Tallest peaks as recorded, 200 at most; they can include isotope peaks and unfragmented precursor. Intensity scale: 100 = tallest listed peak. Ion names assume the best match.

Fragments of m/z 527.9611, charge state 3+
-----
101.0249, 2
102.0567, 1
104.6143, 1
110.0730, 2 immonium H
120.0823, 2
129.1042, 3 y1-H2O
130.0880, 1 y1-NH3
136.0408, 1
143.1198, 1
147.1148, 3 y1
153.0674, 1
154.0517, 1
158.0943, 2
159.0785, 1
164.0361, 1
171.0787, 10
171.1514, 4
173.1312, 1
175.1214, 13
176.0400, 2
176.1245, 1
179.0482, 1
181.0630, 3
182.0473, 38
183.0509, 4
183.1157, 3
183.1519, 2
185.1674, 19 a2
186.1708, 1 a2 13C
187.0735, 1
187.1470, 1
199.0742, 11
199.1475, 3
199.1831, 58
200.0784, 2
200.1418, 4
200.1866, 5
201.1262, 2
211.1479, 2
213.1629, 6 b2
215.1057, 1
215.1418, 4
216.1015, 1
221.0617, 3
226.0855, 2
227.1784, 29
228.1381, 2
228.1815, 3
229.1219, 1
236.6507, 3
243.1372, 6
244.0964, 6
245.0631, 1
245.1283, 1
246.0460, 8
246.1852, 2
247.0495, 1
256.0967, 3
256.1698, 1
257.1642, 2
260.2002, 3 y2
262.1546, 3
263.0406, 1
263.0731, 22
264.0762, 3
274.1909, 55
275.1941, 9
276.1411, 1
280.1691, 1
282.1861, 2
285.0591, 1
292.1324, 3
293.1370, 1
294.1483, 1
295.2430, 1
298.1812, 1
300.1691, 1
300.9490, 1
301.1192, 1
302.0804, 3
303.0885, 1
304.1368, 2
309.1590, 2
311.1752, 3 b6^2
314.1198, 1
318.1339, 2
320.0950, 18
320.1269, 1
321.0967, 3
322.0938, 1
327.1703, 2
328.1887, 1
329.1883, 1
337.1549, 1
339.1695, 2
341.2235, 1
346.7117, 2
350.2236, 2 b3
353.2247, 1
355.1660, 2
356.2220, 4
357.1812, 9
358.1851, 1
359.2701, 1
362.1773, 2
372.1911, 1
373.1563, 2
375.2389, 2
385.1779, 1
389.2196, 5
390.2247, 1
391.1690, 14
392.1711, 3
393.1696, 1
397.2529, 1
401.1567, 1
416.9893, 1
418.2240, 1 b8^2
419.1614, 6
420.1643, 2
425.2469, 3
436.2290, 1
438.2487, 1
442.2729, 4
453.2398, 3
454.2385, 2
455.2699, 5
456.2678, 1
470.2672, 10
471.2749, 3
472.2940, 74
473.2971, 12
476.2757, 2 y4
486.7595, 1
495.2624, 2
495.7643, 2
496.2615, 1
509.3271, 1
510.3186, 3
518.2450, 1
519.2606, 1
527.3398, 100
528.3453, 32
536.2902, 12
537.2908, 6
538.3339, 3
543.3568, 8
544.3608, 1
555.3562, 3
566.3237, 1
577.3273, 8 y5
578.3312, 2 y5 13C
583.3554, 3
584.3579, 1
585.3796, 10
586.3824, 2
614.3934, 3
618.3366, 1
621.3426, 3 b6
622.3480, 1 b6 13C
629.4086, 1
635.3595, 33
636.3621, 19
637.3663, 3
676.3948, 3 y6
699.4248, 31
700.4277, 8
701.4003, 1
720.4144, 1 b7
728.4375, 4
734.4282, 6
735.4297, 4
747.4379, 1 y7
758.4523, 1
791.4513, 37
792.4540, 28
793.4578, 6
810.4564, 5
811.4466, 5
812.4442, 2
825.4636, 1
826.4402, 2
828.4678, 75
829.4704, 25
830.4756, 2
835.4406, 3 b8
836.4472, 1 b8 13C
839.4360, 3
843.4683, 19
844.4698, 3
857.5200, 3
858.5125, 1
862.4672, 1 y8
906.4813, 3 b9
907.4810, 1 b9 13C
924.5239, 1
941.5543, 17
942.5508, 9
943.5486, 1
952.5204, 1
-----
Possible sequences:
  LVHVDGVDAVTTDLK (confidence 0.90)
Modifications: none
Bonds covered: 10 of 14
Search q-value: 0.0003
Likely co-fragmented peptide: ILENIPLSR/2 at m/z 527.82, with y1 = 175.1214; b2 = 227.1784; y2 = 262.1546; b3 = 356.2220; y3 = 375.2389; b4 = 470.2672; y4 = 472.2940; b5 = 583.3554; y5 = 585.3796; y6 = 699.4248; y7 = 828.4678; y8 = 941.5543

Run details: Sample conditions: material: bacterial cells; medium: meat simulation medium; time: exponential growth phase. The proteins were cleaved with trypsin. Instrument: Q Exactive HF-X; fragmentation: HCD.